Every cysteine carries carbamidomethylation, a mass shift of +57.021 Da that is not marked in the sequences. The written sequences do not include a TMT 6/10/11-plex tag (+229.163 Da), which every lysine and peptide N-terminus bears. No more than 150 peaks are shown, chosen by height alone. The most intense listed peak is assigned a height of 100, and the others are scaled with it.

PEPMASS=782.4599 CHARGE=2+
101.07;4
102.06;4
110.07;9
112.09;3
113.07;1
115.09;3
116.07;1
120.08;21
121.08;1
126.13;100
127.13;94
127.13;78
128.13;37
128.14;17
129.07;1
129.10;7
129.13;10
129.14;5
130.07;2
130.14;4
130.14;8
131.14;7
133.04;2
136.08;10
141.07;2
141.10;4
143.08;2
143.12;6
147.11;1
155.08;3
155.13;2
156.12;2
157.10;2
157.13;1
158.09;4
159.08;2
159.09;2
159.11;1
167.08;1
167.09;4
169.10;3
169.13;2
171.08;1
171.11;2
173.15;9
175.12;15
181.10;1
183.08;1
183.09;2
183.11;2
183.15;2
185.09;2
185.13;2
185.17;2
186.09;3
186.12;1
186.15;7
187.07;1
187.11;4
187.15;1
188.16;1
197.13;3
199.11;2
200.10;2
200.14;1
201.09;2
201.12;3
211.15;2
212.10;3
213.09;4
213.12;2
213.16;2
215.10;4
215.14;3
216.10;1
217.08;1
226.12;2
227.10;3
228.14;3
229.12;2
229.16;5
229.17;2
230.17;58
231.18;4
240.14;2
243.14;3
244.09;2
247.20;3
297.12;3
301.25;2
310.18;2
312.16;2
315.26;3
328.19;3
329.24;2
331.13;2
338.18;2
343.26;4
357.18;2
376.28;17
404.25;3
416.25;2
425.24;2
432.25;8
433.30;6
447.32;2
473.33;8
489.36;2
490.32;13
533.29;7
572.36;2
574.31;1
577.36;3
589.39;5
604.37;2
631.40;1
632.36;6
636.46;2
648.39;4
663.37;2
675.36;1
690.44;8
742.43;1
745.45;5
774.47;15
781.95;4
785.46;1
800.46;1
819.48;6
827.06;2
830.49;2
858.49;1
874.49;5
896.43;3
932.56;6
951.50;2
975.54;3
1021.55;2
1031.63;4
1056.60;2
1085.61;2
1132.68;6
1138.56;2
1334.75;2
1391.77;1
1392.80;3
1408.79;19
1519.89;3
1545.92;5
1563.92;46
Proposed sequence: W[+15.9949]TVLETVGGK
Confidence: high, 90%
Modifications: oxidation on W1
Elemental formula: C66[13C]8H120N14[15N]2O20
Intensity explained: 62%
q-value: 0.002
Source protein: ABC-type transporter, periplasmic component: HAAT family (H16_A3630, Q0K5N4)
Ions assigned: 102.06 imm(E); 126.13 reporter ion; 127.13 reporter ion; 127.13 reporter ion; 128.13 reporter ion; 128.14 reporter ion; 129.13 reporter ion; 129.14 reporter ion; 130.14 reporter ion; 130.14 reporter ion; 131.14 reporter ion; 159.09 imm(W); 230.17 cleaved tag; 231.18 cleaved tag 13C; 376.28 y1; 404.25 a1; 432.25 b1; 433.30 y2; 490.32 y3; 533.29 b2; 572.36 y4-NH3; 589.39 y4; 604.37 a3; 632.36 b3; 690.44 y5; 745.45 b4; 819.48 y6; 874.49 b5; 932.56 y7; 975.54 b6; 1031.63 y8; 1056.60 b7-H2O; 1132.68 y9; 1563.92 p

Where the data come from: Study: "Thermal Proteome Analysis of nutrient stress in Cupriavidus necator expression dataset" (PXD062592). Material from Cupriavidus necator H16 was analysed. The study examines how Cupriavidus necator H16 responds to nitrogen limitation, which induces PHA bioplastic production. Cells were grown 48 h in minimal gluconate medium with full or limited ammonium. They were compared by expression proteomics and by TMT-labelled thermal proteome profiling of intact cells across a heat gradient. The sample: strain: H16; material: cells. Enzymatic digestion was performed using trypsin. Measurements were performed with Q Exactive as the instrument. Fragments with a clear isotope pattern were recalculated as singly charged ions.